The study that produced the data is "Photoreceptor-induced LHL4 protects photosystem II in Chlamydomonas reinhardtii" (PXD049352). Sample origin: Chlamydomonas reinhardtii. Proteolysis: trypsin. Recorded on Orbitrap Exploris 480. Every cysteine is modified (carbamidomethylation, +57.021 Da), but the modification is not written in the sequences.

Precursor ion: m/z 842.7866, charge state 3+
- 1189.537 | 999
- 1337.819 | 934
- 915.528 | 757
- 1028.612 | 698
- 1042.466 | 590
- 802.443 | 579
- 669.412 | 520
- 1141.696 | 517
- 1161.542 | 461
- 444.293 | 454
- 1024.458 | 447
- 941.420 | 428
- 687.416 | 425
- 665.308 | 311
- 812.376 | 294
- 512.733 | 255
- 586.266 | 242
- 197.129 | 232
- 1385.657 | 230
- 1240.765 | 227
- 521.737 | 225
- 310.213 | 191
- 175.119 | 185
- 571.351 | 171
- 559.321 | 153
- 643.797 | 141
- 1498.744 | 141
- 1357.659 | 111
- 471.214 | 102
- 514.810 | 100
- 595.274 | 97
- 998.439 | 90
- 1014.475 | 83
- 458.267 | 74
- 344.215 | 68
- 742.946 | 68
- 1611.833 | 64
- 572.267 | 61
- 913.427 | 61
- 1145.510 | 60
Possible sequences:
1. RM[Dioxidation]PTFFETFPVLLLDKDGIVR (confidence 85%)
Theoretical neutral mass: 2525.3352 Da | Bond coverage: 14 of 20 | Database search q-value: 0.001 | Protein's organism: Chlamydomonas reinhardtii | Neutral mass: 2525.338 Da | Order not shown by the fragments: R1-F5, G18-V20
Annotation:
175.119 → y1
197.129 → internal-PV
310.213 → internal-PVL
344.215 → y6^2+
444.293 → y4
458.267 → y8^2+
471.214 → b7^2+
512.733 → b8-H2O^2+
514.810 → y9^2+
521.737 → b8^2+
559.321 → y5
571.351 → y10^2+
586.266 → b9-H2O^2+
595.274 → b9^2+
643.797 → b10^2+
665.308 → b5
669.412 → y12^2+
687.416 → y6
742.946 → y13^2+
802.443 → y7
812.376 → b6
913.427 → a7
915.528 → y8
941.420 → b7
1014.475 → a8
1024.458 → b8-H2O
1028.612 → y9
1042.466 → b8
1141.696 → y10
1161.542 → a9
1189.537 → b9
1240.765 → y11
1337.819 → y12
1357.659 → a11
1385.657 → b11
1498.744 → b12
1611.833 → b13